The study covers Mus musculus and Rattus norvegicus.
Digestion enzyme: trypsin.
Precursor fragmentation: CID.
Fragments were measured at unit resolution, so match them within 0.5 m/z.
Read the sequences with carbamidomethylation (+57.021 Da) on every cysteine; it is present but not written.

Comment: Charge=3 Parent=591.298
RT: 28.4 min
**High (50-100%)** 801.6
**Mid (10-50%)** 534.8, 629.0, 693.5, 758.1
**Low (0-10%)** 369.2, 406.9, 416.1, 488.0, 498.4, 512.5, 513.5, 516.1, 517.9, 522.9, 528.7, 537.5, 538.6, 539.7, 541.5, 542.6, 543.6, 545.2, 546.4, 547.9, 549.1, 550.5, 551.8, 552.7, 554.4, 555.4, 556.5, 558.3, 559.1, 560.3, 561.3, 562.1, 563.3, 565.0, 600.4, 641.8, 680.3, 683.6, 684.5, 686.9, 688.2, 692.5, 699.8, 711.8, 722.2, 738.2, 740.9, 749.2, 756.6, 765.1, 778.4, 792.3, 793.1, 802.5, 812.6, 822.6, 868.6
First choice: AVSEEGNDSAGGAALKAPK, probability 99%
Formula: C73H122N22O29
Explained intensity: 58%
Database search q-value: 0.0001
Protein match: Phosphodiesterase (Pde4d, E9PVU7)
Protein positions: 12-30
Species: Mus musculus
Neutral mass: 1770.872 Da
Stretches of unproven order: A1-V2, G6-A14, L15-K19
Identified fragments:
- y17++, 801.6
- y15++, 693.5
- y14++, 629.0
- y16++, 758.1
- y15-H2O++, 684.5
- y5+, 556.5